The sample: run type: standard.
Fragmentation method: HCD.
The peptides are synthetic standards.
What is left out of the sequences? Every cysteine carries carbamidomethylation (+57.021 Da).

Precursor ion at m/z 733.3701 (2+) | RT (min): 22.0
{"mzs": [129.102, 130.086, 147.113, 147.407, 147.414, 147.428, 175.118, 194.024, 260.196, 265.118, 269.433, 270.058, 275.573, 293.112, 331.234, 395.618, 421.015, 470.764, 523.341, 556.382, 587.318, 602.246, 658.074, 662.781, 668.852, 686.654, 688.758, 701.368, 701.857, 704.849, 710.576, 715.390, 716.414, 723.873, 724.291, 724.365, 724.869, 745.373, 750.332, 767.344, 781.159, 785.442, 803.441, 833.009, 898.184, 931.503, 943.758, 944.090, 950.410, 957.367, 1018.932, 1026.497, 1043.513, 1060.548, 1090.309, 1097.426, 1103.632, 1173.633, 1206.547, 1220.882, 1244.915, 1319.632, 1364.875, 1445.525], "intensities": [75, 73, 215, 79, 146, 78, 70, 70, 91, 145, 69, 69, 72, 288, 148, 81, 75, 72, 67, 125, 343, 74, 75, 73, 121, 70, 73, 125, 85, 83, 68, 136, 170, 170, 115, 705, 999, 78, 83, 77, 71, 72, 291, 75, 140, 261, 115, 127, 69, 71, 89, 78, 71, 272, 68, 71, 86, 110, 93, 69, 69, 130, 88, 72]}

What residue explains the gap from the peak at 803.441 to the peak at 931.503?
The interval measures 128.062 and matches glutamine (Q), residue mass 128.059.

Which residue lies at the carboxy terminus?
K (lysine).

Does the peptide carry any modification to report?
No, nothing to report.

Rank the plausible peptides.
EYLEQSCPKAIK, probability 99%

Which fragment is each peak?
{"129.102": "y1-H2O", "130.086": "y1-NH3", "147.113": "y1", "260.196": "y2", "265.118": "a2", "293.112": "b2", "331.234": "y3", "556.382": "y5", "587.318": "y10++", "668.852": "y11++", "716.414": "y6", "724.365": "parent-H2O++", "724.869": "parent-H2O++ M+1", "750.332": "b6", "785.442": "y7-H2O", "803.441": "y7", "931.503": "y8", "1043.513": "y9-NH3", "1060.548": "y9", "1173.633": "y10", "1206.547": "b10", "1319.632": "b11"}